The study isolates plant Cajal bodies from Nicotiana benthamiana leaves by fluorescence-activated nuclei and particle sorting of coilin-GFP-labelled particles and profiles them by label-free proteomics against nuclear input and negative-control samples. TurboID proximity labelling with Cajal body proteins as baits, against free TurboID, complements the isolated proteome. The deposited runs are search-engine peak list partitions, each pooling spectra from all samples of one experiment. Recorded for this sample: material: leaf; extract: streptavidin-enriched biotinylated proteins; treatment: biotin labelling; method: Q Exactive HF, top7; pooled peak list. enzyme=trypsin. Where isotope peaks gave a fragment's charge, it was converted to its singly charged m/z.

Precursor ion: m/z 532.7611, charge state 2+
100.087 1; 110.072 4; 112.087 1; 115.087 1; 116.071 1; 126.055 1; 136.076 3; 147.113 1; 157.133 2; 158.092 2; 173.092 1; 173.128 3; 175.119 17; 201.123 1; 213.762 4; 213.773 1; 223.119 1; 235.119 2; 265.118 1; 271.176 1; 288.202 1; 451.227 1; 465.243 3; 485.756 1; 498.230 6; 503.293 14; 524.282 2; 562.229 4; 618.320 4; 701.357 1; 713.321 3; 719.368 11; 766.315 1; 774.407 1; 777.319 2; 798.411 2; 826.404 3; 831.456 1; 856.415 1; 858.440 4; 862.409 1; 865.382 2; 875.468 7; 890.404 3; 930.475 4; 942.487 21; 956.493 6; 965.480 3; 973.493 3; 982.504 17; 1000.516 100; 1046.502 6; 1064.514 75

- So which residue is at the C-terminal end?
  Arginine, R.

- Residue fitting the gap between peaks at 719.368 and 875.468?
  Gap: 156.100 | Match: arginine (R) | Residue mass: 156.101

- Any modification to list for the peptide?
  Yes, the following: acetylation on the N-terminus and oxidation on M1.

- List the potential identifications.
  - (ac)-M(ox)RTDNTIR	probable, 90%

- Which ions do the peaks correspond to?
  112.087 -> R-NH3 immonium; 158.092 -> y1-NH3; 175.119 -> y1; 271.176 -> y2-NH3; 288.202 -> y2; 498.230 -> b4-CH4SO; 503.293 -> y4; 562.229 -> b4; 618.320 -> y5; 701.357 -> y6-H2O; 713.321 -> b6-CH4SO; 719.368 -> y6; 777.319 -> b6; 826.404 -> b7-CH4SO; 858.440 -> y7-NH3; 862.409 -> a7; 875.468 -> y7; 890.404 -> b7; 1064.514 -> precursor

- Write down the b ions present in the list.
  b4, b6 and b7.